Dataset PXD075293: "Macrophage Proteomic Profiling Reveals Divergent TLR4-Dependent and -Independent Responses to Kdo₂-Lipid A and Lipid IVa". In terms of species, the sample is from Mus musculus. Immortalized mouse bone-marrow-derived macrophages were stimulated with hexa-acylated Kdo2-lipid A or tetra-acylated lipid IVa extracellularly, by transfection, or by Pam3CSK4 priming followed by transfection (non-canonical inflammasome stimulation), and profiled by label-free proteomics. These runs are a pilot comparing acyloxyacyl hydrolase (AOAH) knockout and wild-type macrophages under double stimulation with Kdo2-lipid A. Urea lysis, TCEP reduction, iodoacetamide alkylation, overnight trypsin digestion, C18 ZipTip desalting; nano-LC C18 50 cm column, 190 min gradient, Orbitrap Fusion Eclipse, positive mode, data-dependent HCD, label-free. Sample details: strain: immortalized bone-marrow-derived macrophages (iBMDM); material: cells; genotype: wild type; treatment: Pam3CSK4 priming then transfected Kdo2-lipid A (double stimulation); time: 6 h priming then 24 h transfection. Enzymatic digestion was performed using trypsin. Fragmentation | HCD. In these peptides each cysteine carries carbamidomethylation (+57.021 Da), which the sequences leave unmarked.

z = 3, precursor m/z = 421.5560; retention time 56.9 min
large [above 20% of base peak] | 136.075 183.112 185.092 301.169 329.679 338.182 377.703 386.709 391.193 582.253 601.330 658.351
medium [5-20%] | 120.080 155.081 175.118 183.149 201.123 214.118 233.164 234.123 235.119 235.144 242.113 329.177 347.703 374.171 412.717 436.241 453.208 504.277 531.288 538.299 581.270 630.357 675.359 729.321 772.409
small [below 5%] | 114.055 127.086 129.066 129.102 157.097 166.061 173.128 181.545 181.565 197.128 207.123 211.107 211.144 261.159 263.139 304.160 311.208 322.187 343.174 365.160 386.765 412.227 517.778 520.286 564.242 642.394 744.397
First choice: EVYVPHTVYR
Match confidence: confident
PTMs: none
Formula: C59H87N15O16
Theoretical neutral mass: 1261.6455 Da
Share of listed intensity explained: 28%
Bonds covered: 7 of 9
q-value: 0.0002
Ion assignments: 175.118 y1 +R | 338.182 y2 +Y | 538.299 y4 +TV | 675.359 y5 +H | 772.409 y6 +P | 386.709 y6++ | 436.241 y7++ +V | 517.778 y8++ +Y | 520.286 y4-H2O | 329.177 y5-H2O++ | 377.703 y6-H2O++ | 211.107 b2-H2O | 374.171 b3-H2O | 201.123 a2 | 136.075 Y immonium